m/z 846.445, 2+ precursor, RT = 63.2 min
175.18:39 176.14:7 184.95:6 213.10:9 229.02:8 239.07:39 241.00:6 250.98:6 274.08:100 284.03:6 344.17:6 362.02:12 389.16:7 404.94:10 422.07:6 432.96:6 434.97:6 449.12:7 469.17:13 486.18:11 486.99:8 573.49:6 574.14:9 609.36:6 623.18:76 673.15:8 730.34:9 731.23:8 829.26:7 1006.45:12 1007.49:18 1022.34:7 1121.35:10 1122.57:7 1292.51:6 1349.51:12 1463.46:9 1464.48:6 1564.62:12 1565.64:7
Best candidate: KTNGGIDEFGSAQLVR (good)
Modified residues: none
Intensity explained: 35%
Backbone bonds with an ion: 7 of 15
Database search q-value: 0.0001
Interpreted peaks: 175.18 y1+; 274.08 y2+; 673.15 y6+; 730.34 y7+; 1006.45 y9+; 1121.35 y10+; 344.17 b3+; 213.10 b2-NH3+

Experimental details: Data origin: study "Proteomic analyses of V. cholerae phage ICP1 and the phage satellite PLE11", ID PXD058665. Species listed for the study: Vibrio cholerae O1 biovar El Tor str. N16961 and Vibrio phage ICP1_2006_E. Conditions of this sample: strain: ICP1_2006_Dha_E deltaCRISPR deltacas2-3; material: purified ICP1 virions; genotype: PLE-negative host; treatment: infection with ICP1_2006_Dha_E deltaCRISPR deltacas2-3 at MOI 2.5. The peptides result from digestion with trypsin. Measured on Orbitrap Fusion Lumos (HCD). Fragment m/z values are accurate only to about 0.5.